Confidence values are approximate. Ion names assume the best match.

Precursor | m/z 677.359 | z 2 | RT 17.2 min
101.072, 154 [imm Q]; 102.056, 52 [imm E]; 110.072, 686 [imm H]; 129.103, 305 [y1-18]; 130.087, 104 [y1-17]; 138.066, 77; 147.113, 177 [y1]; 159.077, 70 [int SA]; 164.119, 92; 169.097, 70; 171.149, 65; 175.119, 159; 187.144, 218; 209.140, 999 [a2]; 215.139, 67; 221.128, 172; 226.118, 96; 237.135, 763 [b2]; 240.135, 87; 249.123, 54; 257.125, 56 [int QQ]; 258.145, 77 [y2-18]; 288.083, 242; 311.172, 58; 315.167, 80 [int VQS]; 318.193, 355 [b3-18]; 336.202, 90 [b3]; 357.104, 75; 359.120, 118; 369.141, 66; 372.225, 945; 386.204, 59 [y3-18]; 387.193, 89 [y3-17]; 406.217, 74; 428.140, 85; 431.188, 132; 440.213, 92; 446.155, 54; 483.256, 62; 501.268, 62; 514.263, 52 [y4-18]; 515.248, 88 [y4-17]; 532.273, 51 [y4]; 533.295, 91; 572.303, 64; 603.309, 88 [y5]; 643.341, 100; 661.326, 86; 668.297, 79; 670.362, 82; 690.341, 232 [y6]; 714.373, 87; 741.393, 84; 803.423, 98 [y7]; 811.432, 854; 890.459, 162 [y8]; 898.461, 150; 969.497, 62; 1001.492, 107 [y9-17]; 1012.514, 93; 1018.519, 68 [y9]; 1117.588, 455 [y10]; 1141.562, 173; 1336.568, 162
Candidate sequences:
* HVVQSISAQQEK (prob. 99%)
Modifications: none; Theoretical neutral mass: 1352.7048 Da; Backbone bonds with an ion: 8 of 11; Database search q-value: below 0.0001; Measured neutral mass: 1352.703 Da; Order not fixed by the main ion series: H1-V2, Q9-E11

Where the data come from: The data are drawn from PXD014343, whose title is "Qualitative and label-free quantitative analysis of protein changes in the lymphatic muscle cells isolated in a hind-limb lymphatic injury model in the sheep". The sample was prepared from Ovis aries. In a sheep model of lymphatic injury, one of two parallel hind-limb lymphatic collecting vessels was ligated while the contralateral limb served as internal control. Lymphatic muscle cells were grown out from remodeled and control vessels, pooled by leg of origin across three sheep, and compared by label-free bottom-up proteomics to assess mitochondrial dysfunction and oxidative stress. The sample: material: primary lymphatic muscle cells (cultured); medium: DMEM high glucose with 10% fetal bovine serum; pooling: cells pooled from three sheep by leg of origin. Cleaved with trypsin. Acquired on Q Exactive.